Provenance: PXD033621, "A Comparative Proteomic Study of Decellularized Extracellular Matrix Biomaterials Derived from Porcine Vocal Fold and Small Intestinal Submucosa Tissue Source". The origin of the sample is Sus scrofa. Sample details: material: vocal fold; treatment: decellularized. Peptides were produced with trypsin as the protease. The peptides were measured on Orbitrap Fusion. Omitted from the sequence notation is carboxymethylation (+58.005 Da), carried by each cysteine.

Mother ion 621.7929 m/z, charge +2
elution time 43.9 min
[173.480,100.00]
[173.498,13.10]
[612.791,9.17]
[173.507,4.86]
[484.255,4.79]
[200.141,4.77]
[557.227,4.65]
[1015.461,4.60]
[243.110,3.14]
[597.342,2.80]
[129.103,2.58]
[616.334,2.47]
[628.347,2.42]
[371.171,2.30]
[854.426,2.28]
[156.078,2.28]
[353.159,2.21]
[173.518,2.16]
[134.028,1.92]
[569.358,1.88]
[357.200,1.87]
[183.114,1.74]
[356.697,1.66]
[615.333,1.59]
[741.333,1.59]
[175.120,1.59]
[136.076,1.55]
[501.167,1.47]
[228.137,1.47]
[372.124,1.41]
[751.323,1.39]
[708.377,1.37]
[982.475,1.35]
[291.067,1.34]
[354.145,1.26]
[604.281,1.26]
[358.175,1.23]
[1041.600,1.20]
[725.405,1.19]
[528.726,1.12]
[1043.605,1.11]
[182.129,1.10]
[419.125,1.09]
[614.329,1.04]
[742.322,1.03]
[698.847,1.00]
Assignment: QVCEQLIQSH [confident]
PTMs: only the fixed ones | Formula: C51H83N15O19S | Calculated monoisotopic mass: 1241.5710 Da | Error: +0.2 ppm | Cleavages seen: 7 of 9 | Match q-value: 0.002 | Measured neutral mass: 1241.571 Da | Termini: one end was not made by the enzyme | Order taken from the database: Q1-V2, C3-E4
Fragment annotation: 612.791 p-H2O^2+; 484.255 y4; 200.141 a2; 1015.461 y8; 243.110 y2; 597.342 y5; 371.171 y3; 854.426 b7-H2O; 156.078 y1; 353.159 y3-H2O; 741.333 b6-H2O; 501.167 b4-NH3; 228.137 b2; 372.124 b3-NH3; 708.377 y6-NH3; 982.475 b8-H2O; 354.145 y3-NH3; 725.405 y6; 419.125 internal CEQ; 742.322 b6-NH3